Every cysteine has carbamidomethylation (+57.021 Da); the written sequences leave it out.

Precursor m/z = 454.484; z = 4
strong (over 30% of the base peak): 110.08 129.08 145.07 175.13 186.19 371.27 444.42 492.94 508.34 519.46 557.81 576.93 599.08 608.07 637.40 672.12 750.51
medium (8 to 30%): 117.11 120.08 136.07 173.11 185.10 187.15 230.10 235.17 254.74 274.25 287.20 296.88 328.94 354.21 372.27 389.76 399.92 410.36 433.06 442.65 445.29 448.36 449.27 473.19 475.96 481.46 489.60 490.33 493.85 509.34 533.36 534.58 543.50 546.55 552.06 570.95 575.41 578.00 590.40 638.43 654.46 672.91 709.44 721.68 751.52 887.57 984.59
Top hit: SGDNVKETPHLEHPVR
Certainty: very high, 99%
Elemental formula: C77H123N25O26 | Theoretical neutral mass: 1813.9071 Da | Explained intensity: 67% | From protein: Uncharacterized protein (TGME49_250820, A0A125YIE5) | Protein positions: 585-600 | Neutral mass: 1813.907 Da
Fragment assignments:
mz,ion
110.08,imm H
117.11,a2
145.07,b2
175.13,y1
186.19,y3++
254.74,y4++
274.25,y2
354.21,y3-NH3
371.27,y3
372.27,y3 isotope
444.42,y7++
473.19,b5
490.33,y4-H2O
492.94,y8++
508.34,y4
509.34,y4 isotope
519.46,y13+++
533.36,b10++
543.50,y9++
557.81,y14+++
576.93,y15+++
608.07,y10++
637.40,y5
638.43,y5 isotope
654.46,b12++
672.12,y11++
721.68,y12++
750.51,y6
751.52,y6 isotope
887.57,y7
984.59,y8

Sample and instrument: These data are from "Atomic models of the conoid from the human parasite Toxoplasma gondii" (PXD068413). organism=Toxoplasma gondii. Isolated conoid preparation run on 12% Bis-Tris SDS-PAGE, lanes cut into three sections and pooled, in-gel trypsin digestion; 2 h gradient on C18 CSH nanocolumn, Orbitrap Eclipse OT-IT-HCD. The peptides come from proteins digested with trypsin. Which instrument? Orbitrap Eclipse. Low-resolution MS/MS; allow 0.5 m/z on fragment masses.